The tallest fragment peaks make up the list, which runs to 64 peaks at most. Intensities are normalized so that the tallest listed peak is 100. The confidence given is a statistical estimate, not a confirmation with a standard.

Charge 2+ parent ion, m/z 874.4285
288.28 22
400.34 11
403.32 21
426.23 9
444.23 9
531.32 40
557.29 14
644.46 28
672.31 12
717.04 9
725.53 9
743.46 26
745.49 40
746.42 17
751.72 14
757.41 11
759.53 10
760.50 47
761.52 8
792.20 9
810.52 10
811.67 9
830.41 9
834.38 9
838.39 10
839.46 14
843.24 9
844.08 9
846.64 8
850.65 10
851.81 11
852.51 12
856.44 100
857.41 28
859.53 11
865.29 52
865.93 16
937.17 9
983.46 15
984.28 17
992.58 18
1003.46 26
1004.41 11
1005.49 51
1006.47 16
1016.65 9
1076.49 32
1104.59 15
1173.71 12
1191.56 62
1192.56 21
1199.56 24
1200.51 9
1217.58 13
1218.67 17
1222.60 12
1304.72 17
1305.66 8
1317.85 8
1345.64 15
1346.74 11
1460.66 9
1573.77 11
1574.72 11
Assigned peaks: 288.28 y2, 403.32 y3, 426.23 b4-H2O, 444.23 b4, 531.32 y4, 557.29 b5, 644.46 y5, 672.31 b6, 717.04 y12²⁺, 743.46 b7, 745.49 y6, 746.42 y6 isotope, 760.50 y13²⁺, 856.44 b8-H2O, 865.29 precursor-H2O²⁺, 1003.46 b9, 1004.41 b9 isotope, 1005.49 y8, 1006.47 y8 isotope, 1076.49 y9, 1104.59 b10, 1191.56 y10, 1192.56 y10 isotope, 1199.56 b11-H2O, 1200.51 b11-H2O isotope, 1217.58 b11, 1304.72 y11, 1305.66 y11 isotope, 1345.64 b12, 1346.74 b12 isotope, 1460.66 b13, 1573.77 b14, 1574.72 b14 isotope
Candidate: DISQLDAMETLQDLR (secure)
PTMs: none | Monoisotopic mass: 1746.8458 Da | Backbone bonds with an ion: 12 of 14 | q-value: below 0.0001 | Order not shown by the fragments: D1-I2, M8-E9

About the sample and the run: The origin of the sample is Magallana gigas. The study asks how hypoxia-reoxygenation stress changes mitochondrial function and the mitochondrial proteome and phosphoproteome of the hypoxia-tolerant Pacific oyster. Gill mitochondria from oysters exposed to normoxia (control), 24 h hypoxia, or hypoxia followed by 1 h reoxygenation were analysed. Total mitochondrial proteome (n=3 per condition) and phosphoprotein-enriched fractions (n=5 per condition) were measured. Sample conditions: material: gill mitochondria; extract: phosphoprotein-enriched mitochondrial proteins. The protein sample was treated with trypsin for digestion. The fragment scans are low resolution (about ±0.5 m/z).